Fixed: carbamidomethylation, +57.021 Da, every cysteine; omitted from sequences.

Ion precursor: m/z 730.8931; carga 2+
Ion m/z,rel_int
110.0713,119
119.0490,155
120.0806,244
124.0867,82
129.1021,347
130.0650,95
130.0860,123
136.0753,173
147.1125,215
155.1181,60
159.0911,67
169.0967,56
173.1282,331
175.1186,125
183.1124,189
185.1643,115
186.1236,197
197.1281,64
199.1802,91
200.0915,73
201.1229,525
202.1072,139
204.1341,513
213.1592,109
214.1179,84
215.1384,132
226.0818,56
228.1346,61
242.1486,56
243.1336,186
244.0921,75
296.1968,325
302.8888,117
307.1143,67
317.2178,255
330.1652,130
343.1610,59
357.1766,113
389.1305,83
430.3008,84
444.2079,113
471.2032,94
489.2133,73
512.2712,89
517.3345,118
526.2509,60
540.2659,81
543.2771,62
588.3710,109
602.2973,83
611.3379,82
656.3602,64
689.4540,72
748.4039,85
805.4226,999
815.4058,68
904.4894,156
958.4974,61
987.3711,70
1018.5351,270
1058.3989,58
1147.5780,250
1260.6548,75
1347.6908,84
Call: ISLENVGCASLIGK
ID confidence: 99%
PTMs: only the fixed ones
Chemical formula: C62H109N17O21S
Precursor error: +0.8 ppm
Explained intensity: 68%
Cleavages seen: 13 of 13
Observed mass: 1459.772 Da
Order not fixed by the main ion series: none
Annotation: 147.1125 (y1); 204.1341 (y2); 317.2178 (y3); 430.3008 (y4); 517.3345 (y5); 588.3710 (y6); 748.4039 (y7); 805.4226 (y8); 904.4894 (y9); 1018.5351 (y10); 1147.5780 (y11); 1260.6548 (y12); 1347.6908 (y13); 201.1229 (b2); 656.3602 (b6); 129.1021 (y1-H2O); 130.0860 (y1-NH3); 186.1236 (y2-H2O); 183.1124 (b2-H2O); 296.1968 (b3-H2O); 540.2659 (b5-NH3); 173.1282 (a2); 214.1179 (internal NV); 215.1384 (internal LE-CO); 226.0818 (internal EN-H2O); 243.1336 (internal LE); 244.0921 (internal EN); 330.1652 (internal SLE); 343.1610 (internal ENV); 357.1766 (internal LEN); 444.2079 (internal SLEN)

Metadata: Sample species: Mus musculus. Enzyme: trypsin. Mass spectrometer: Q Exactive. Fragmentation method: HCD.